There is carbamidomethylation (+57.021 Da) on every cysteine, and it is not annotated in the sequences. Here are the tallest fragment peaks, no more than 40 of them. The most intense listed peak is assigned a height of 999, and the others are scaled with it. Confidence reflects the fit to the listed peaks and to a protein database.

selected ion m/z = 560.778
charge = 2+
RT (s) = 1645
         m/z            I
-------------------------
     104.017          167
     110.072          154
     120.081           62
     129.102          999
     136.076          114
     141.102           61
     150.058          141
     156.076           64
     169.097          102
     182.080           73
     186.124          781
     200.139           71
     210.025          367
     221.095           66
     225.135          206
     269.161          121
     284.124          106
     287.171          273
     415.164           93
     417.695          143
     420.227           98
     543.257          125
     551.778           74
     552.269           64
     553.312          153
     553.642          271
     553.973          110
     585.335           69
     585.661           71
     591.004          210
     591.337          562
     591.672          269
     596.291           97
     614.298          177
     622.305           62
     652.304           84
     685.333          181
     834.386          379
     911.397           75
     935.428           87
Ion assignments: 150.058 -> y1+, 169.097 -> b2-NH3+, 186.124 -> b2+, 221.095 -> y2+, 269.161 -> b3-H2O+, 284.124 -> internal PDA, 287.171 -> b3+, 415.164 -> internal PDAM, 417.695 -> y8++, 420.227 -> y4+, 543.257 -> internal PDAMK, 551.778 -> p-H2O++, 552.269 -> p-NH3++, 614.298 -> internal PDAMKA, 622.305 -> y6+, 834.386 -> y8+, 935.428 -> y9+
Proposed sequence: GKTPDAMKAAM
Match confidence: high, 99%
Could also be: none close
Chemical formula: C46H81N13O15S2
Cleavages seen: 6 of 10
Species: Homo sapiens
Termini: one end was not made by the enzyme
Residues whose order the peaks leave open: G1-K2, P4-D5, A6-M7, K8-A9

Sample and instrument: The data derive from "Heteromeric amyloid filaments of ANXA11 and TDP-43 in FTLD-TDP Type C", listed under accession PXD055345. The biological source of the sample is Homo sapiens. Conditions of this sample: material: prefrontal cortex, sarkosyl-insoluble filament extract; clinical group: FTLD-TDP type C; extract: sarkosyl-insoluble, chymotrypsin digest; fraction: 2. Protease: chymotrypsin. Acquisition: HCD on Q Exactive Plus.